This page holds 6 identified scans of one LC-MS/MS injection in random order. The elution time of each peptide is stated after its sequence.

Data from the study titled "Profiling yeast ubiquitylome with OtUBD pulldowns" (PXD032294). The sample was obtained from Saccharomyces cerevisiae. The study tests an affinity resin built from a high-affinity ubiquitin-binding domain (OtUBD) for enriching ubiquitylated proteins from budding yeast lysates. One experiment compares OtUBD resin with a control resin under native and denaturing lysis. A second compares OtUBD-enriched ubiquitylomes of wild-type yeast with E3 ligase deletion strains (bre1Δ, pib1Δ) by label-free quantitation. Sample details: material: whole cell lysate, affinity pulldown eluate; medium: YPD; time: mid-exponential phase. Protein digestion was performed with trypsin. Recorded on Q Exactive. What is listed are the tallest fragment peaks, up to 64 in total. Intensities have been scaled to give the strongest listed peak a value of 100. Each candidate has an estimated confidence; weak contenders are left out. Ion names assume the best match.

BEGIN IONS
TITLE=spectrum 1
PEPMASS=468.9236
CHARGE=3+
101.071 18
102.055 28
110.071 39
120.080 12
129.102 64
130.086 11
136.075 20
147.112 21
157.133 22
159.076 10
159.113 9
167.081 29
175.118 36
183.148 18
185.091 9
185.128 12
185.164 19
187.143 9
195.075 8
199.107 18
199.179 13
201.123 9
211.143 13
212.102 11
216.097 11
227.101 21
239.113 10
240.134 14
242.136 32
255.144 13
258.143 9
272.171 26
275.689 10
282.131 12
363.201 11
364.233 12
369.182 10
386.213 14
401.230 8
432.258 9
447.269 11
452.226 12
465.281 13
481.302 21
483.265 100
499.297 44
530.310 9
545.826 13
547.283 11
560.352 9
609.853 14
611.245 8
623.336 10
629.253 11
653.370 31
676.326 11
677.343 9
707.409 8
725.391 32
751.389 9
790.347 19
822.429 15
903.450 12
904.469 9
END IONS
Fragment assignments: 175.118: y1, 272.171: y2, 386.213: y3, 483.265: y4, 242.136: y4 2+, 364.233: b3, 465.281: b4, 707.409: b6, 255.144: y2-NH3, 447.269: b4-H2O, 560.352: b5-H2O, 199.179: a2, 102.055: imm(E), 110.071: imm(H)
First choice: LLHTIETNPNPR - 0.99
RT: 56.2 min

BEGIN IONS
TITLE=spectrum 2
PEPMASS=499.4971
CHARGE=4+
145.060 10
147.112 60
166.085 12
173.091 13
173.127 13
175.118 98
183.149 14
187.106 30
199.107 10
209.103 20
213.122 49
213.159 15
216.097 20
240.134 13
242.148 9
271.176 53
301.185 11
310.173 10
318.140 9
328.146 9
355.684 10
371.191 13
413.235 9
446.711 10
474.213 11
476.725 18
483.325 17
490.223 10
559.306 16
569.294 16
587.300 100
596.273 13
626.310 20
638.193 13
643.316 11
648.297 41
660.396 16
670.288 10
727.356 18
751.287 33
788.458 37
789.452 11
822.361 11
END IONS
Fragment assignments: 147.112: y1, 310.173: y2, 569.294: y5, 626.310: y6, 727.356: y7, 648.297: y12 2+, 173.091: b3 2+, 474.213: b4, 587.300: b5, 199.107: b2-NH3, 328.146: b3-NH3, 559.306: a5, 216.097: int(GAS)
First choice: KSEELISQDTHTGASTYK - 0.99
RT: 51.0 min

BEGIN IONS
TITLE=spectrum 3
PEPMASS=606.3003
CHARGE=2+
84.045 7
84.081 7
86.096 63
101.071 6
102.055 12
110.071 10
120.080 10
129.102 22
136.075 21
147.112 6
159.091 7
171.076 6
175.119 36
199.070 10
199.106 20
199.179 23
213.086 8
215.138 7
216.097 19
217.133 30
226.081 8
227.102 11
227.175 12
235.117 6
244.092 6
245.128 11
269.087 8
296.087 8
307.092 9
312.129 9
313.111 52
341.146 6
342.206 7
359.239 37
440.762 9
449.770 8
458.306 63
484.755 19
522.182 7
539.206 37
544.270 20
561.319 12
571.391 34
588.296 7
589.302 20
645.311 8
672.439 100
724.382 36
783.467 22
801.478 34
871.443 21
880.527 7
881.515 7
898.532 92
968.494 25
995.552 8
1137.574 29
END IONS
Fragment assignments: 147.112: y1, 561.319: y5, 724.382: y6, 871.443: y7, 968.494: y8, 484.755: y8 2+, 244.092: b2, 341.146: b3, 129.102: y1-H2O, 226.081: b2-H2O, 102.055: a1, 216.097: a2, 84.045: imm(E-H2O), 84.081: imm(K-NH3), 120.080: imm(F), 136.075: imm(Y)
First choice: ENPFYVDTVK - 0.99
RT: 92.3 min

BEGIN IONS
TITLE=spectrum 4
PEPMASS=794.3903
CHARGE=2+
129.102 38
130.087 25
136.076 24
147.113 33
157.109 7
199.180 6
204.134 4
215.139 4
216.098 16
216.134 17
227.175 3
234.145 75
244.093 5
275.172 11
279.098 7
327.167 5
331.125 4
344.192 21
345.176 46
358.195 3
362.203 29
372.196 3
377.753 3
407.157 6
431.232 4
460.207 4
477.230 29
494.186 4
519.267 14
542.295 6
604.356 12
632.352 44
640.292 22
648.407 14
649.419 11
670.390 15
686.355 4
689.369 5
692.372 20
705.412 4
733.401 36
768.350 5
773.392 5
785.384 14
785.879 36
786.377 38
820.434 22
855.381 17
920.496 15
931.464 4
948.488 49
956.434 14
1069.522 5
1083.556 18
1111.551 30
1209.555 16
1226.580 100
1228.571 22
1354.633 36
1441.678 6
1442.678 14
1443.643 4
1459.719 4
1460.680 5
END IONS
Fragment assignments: 147.113: y1, 234.145: y2, 362.203: y3, 477.230: y4, 640.292: y5, 768.350: y6, 855.381: y7, 956.434: y8, 1069.522: y9, 372.196: b3, 519.267: b4, 632.352: b5, 733.401: b6, 820.434: b7, 948.488: b8, 1111.551: b9, 1226.580: b10, 1354.633: b11, 1441.678: b12, 129.102: y1-H2O, 130.087: y1-NH3, 216.134: y2-H2O, 344.192: y3-H2O, 345.176: y3-NH3, 460.207: y4-NH3, 358.195: b6-H2O 2+, 931.464: b8-NH3, 1209.555: b10-NH3, 604.356: a5, 920.496: a8, 1083.556: a9, 785.384: precursor-H2O 2+, 785.879: precursor-NH3 2+, 215.139: int(LT), 216.098: int(NT), 244.093: int(DQ), 279.098: int(YD), 331.125: int(DQS), 407.157: int(QYD), 494.186: int(SQYD), 136.076: imm(Y), 786.377: precursor-NH3 2+ isotope
First choice: RNTFLTSQYDQSK - 0.99
RT: 63.6 min

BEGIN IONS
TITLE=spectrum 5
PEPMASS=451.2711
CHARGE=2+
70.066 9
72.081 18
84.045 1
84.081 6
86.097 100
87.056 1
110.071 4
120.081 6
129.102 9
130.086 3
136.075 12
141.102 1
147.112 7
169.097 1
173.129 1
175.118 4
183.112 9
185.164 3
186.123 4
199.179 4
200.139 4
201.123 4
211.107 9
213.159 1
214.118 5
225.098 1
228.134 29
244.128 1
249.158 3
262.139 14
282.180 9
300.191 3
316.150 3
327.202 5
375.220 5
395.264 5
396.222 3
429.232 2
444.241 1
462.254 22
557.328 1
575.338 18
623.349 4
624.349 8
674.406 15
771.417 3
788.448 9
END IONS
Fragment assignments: 147.112: y1, 262.139: y2, 375.220: y3, 462.254: y4, 575.338: y5, 674.406: y6, 788.448: y7, 228.134: b2, 327.202: b3, 129.102: y1-H2O, 130.086: y1-NH3, 244.128: y2-H2O, 444.241: y4-H2O, 557.328: y5-H2O, 771.417: y7-NH3, 211.107: b2-NH3, 200.139: a2, 173.129: int(LS-CO), 183.112: int(LS-H2O), 185.164: int(VL-CO), 186.123: int(NV-CO), 201.123: int(LS), 213.159: int(VL), 214.118: int(NV), 282.180: int(VLS-H2O), 300.191: int(VLS), 316.150: int(SLD), 429.232: int(LSLD), 72.081: imm(V), 84.081: imm(K-NH3), 86.097: imm(L/I), 87.056: imm(N)
First choice: LNVLSLDK - 0.99
RT: 96.1 min

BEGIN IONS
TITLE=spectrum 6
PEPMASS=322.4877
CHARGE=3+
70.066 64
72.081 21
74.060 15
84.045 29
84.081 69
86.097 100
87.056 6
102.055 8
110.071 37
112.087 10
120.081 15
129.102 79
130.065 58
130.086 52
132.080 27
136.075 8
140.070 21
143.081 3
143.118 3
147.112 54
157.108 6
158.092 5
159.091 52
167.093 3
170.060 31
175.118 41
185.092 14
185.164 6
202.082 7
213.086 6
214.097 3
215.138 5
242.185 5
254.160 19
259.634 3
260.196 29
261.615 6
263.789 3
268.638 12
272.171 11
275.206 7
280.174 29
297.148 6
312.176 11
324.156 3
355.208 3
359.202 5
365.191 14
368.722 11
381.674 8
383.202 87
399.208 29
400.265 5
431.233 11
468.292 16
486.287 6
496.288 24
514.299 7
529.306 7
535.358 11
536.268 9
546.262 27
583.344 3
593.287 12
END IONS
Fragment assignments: 175.118: y1, 312.176: y2, 399.208: y3, 536.268: y4, 268.638: y4 2+, 593.287: y5, 297.148: y5 2+, 157.108: y1-H2O, 158.092: y1-NH3, 259.634: y4-H2O 2+, 381.674: y6-NH3 2+, 110.071: imm(H), 112.087: imm(R-NH3), 159.091: imm(W)
First choice: WWGHSHR - 0.99
RT: 34.8 min